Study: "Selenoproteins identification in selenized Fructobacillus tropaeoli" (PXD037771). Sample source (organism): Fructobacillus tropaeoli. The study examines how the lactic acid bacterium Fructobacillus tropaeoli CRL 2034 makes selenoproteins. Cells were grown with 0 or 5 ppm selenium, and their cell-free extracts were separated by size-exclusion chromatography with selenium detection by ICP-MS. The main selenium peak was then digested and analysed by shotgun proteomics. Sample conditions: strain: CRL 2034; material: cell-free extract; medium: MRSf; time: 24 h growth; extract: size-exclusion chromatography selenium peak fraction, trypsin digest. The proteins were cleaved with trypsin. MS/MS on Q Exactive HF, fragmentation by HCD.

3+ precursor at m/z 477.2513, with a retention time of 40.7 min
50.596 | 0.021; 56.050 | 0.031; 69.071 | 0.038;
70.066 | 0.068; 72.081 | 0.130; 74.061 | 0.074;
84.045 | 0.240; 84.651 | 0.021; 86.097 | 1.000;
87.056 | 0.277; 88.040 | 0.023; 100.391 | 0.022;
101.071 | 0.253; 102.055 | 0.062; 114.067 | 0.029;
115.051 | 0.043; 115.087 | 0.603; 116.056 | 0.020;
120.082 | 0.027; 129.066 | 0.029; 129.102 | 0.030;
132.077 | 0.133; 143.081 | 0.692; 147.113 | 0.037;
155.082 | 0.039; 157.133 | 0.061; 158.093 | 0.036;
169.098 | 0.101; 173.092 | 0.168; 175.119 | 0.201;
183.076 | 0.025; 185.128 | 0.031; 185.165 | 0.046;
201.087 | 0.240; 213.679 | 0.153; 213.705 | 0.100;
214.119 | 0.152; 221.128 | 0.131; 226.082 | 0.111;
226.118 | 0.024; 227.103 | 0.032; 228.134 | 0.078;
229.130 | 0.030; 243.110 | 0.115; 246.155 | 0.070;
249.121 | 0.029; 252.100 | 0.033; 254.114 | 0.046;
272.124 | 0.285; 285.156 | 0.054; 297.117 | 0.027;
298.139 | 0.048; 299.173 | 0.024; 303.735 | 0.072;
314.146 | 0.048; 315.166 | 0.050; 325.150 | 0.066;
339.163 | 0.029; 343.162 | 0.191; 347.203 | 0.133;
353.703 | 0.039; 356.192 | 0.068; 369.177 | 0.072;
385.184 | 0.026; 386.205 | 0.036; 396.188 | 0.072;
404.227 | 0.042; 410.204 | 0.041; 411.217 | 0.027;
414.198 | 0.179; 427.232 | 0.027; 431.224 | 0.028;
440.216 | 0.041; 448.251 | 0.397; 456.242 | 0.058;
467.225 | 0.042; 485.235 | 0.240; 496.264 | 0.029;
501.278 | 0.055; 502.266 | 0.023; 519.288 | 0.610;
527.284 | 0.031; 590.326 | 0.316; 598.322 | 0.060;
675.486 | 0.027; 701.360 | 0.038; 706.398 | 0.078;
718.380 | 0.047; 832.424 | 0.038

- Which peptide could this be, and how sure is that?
  AAAEAAINQAATTAR
Match confidence: 0.99

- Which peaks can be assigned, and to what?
  m/z 86.097: Imm-L/I
m/z 143.081: b2
m/z 519.288: y5
m/z 115.087: a2
m/z 448.251: y4
m/z 590.326: y6
m/z 272.124: AAE internal
m/z 87.056: Imm-N
m/z 101.071: Imm-Q
m/z 201.087: AE internal
m/z 485.235: b6
m/z 84.045: Imm-E-H2O
m/z 175.119: y1
m/z 343.162: b4
m/z 414.198: b5
m/z 173.092: AT internal
m/z 214.119: b3
m/z 347.203: y3
m/z 243.110: NQ internal
m/z 228.134: IN internal
m/z 74.061: Imm-T
m/z 396.188: b5-H2O
m/z 246.155: y2
m/z 356.192: INQ internal
m/z 325.150: b4-H2O
m/z 102.055: Imm-E
m/z 157.133: AI-CO internal
m/z 598.322: b7
m/z 501.278: y5-H2O
m/z 315.166: a4
m/z 314.146: NQA internal
m/z 718.380: y7
m/z 254.114: AAE-H2O internal
m/z 467.225: b6-H2O
m/z 155.082: AT-H2O internal
m/z 701.360: y7-NH3
m/z 832.424: y8
m/z 386.205: a5
m/z 158.093: y1-NH3
m/z 185.128: AI internal
m/z 229.130: y2-NH3
m/z 431.224: y4-NH3
m/z 427.232: AINQ internal
m/z 385.184: NQAA internal
m/z 183.076: AE-H2O internal
m/z 299.173: AIN internal
m/z 502.266: y5-NH3